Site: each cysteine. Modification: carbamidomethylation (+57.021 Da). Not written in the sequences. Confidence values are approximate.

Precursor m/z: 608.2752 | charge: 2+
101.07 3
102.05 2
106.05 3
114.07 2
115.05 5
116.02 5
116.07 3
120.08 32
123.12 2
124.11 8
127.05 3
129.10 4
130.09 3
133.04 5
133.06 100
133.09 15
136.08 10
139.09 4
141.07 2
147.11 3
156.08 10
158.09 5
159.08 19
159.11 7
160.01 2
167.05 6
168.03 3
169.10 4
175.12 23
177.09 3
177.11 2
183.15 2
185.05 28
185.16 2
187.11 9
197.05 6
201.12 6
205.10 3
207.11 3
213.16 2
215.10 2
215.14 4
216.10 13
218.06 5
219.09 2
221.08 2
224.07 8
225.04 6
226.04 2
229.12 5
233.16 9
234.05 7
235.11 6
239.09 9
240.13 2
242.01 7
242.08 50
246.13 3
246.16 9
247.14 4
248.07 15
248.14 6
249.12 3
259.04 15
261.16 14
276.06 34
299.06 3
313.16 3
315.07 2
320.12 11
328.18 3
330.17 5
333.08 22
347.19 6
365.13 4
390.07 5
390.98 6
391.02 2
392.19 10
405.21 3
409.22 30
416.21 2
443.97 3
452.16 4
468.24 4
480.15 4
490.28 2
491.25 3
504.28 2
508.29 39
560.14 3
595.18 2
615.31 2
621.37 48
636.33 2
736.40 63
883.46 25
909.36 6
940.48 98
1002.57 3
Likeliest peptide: DCGFEVVYAR - very high
Mods: only the fixed ones | Share of listed intensity explained: 46% | Cleavages seen: 7 of 9 | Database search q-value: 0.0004 | Source protein: Agmatinase (DASC09_040950, A0AAV5QR64) | Protein positions: 492-501 | Stretches of unproven order: D1-C2, E5-V6
Annotation: {"immonium E": 102.05, "immonium F": 120.08, "immonium C(cam)": 133.04, "immonium Y": 136.08, "y1-NH3": 158.09, "y1": 175.12, "internal-EV-CO": 201.12, "internal-GF": 205.10, "internal-YA-CO": 207.11, "internal-CG": 218.06, "internal-EV": 229.12, "internal-YA": 235.11, "y2": 246.16, "a2": 248.07, "b2": 276.06, "b3-H2O": 315.07, "internal-EVV": 328.18, "b3": 333.08, "internal-CGF": 365.13, "y3-NH3": 392.19, "y3": 409.22, "a4": 452.16, "b4": 480.15, "y4-NH3": 491.25, "y4": 508.29, "y6": 736.40, "y7": 883.46, "y8": 940.48}

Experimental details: The material is from Saccharomycopsis capsularis. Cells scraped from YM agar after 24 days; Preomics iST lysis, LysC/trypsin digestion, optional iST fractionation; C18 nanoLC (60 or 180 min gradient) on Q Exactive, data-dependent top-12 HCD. Conditions of this sample: strain: NRRL Y-17639; genotype: tRNA-Leu(CAG) deletion; material: cells; treatment: sporulation condition; medium: YM agar; time: 24 days at 25 °C. Protein digestion was performed with trypsin. Measured on Q Exactive. Multiply charged fragments may be listed at their singly charged m/z, since the data were charge-deconvoluted.